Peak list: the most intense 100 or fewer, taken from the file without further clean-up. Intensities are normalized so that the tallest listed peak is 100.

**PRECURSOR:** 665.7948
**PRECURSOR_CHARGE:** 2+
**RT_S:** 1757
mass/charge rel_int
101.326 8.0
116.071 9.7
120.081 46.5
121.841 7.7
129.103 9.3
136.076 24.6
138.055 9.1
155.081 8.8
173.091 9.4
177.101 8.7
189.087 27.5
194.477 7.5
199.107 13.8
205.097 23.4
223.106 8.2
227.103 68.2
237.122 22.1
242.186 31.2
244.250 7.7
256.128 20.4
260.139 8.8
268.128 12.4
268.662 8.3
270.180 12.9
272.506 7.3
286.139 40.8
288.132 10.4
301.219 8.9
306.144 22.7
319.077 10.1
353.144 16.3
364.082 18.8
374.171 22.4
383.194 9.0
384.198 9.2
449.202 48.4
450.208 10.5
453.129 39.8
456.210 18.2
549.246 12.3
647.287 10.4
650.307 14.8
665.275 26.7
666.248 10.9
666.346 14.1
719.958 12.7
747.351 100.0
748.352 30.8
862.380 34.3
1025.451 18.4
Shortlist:
* FGTYDPTSGEEK (high)
PTMs: none | Formula: C58H83N13O23 | Theoretical neutral mass: 1329.5725 Da | Precursor mass error: +1.9 ppm | Share of listed intensity explained: 41% | Backbone bonds with an ion: 6 of 11 | Protein match: Transmembrane protein (DDB_G0293066, Q54CB7) | Residues: 839-850 | Organism: Dictyostelium discoideum | Order not fixed by the main ion series: F1-G2, S8-K12
Annotated peaks:
120.081 → imm(F)
129.103 → y(1)-H2O
136.076 → imm(Y)
177.101 → a(2)
205.097 → b(2)
268.128 → int PTS-H2O
286.139 → int PTS
288.132 → b(3)-H2O
306.144 → b(3)
549.246 → y(5)
650.307 → y(6)
747.351 → y(7)
748.352 → y(7) 13C
862.380 → y(8)
1025.451 → y(9)

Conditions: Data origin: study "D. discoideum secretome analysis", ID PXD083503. The sample was sourced from Dictyostelium discoideum. The study asks which proteins starved Dictyostelium discoideum amoebae secrete, to list candidate bacteriolytic effectors acting against Pseudomonas aeruginosa. Secreted proteins from a cell-free supernatant of starved cells were identified by LC-MS/MS in a single run. Experimental condition: material: culture supernatant (secretome); treatment: starvation; time: 6 h; medium: phosphate buffer-sorbitol with 100 µM CaCl2. The sample was digested using trypsin. Spectrometer: Q Exactive.